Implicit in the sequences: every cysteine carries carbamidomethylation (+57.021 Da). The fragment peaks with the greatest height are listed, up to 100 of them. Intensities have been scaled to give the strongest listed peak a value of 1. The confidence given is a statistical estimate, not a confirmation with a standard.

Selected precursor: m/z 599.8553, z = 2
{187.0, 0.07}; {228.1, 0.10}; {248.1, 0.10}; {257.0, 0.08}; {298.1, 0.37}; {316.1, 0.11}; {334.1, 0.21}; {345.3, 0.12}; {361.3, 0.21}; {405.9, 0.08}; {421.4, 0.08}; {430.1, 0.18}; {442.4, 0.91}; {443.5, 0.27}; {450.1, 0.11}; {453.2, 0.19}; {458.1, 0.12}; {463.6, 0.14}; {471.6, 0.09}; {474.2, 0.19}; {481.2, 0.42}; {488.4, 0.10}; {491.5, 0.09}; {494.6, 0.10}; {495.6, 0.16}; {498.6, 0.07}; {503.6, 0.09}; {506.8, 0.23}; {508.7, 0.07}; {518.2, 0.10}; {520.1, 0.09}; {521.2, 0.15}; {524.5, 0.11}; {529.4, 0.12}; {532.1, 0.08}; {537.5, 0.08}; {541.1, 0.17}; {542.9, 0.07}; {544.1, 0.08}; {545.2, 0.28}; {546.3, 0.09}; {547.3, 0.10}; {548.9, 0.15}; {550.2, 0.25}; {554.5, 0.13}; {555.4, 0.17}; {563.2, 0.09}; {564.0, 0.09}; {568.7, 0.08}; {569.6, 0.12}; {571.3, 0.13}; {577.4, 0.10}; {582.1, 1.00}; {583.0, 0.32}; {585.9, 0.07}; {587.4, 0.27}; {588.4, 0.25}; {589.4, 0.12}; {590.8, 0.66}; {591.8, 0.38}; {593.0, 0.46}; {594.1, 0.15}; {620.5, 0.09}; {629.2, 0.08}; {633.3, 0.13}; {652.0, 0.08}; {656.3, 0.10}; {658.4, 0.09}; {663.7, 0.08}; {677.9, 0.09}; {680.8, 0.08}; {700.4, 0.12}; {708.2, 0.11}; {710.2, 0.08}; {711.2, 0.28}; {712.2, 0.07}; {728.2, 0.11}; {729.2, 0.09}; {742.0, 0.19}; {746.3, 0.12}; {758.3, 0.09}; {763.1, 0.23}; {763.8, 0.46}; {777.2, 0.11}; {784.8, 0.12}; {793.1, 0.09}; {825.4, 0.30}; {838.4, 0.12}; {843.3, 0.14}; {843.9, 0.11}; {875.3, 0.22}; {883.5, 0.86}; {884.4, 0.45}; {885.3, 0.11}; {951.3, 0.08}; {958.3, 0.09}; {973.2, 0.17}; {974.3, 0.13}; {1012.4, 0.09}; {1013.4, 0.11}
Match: VSEPQLAIITK
Confidence: 0.99
Modifications: none; Elemental formula: C54H95N13O17; Explained intensity: 28%; Bonds covered: 7 of 10; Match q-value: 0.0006; Measured neutral mass: 1197.696 Da; Residues whose order the peaks leave open: V1-S2, P4-Q5, T10-K11
Peak annotations: 187.0 = b2; 248.1 = y2; 298.1 = b3-H2O; 316.1 = b3; 361.3 = y3; 442.4 = y8++; 474.2 = y4; 541.1 = b5; 545.2 = y5; 546.3 = y5 isotope; 590.8 = precursor-H2O++; 658.4 = y6; 838.4 = b8; 883.5 = y8; 884.4 = y8 isotope; 951.3 = b9; 1012.4 = y9

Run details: Peptides were produced with trypsin as the protease. Acquired with CID fragmentation. MS2 resolution: low (0.5 m/z tolerance).